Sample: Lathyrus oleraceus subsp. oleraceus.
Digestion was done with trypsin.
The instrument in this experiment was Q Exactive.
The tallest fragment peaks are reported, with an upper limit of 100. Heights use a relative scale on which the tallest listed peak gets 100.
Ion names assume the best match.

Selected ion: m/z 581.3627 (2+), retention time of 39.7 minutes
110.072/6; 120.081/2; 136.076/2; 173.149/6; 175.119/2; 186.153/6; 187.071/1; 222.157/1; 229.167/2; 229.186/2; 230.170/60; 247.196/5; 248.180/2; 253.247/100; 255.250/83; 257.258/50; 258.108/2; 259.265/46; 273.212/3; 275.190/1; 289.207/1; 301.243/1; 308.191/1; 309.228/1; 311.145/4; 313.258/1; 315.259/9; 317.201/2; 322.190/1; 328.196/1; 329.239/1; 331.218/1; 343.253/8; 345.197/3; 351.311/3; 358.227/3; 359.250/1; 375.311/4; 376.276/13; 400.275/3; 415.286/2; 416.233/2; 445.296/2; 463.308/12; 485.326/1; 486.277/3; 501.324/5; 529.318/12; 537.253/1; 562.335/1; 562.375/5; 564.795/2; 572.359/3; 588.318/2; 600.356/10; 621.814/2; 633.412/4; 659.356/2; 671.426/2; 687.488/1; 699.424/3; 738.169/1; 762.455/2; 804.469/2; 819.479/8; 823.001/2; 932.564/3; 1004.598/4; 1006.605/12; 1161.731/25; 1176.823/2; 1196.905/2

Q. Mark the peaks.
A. [(376.276, "y1"), (463.308, "y2"), (562.375, "y3"), (633.412, "y4"), (762.455, "y5"), (819.479, "y6"), (343.253, "b1"), (400.275, "b2"), (529.318, "b3"), (600.356, "b4"), (699.424, "b5"), (359.250, "y1-NH3"), (445.296, "y2-H2O"), (315.259, "a1"), (501.324, "a3"), (671.426, "a5"), (572.359, "p-H2O(2+)"), (1161.731, "p"), (230.170, "whole tag")]

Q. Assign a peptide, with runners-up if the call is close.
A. (+229.16)-LGEAVSK(+229.16)
P(correct): 0.90

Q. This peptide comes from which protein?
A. DUF659 domain-containing protein (KIW84_033901, A0A9D5B3S5, Pisum sativum), residues 136 to 142; it is shared, with other genes numbering 2.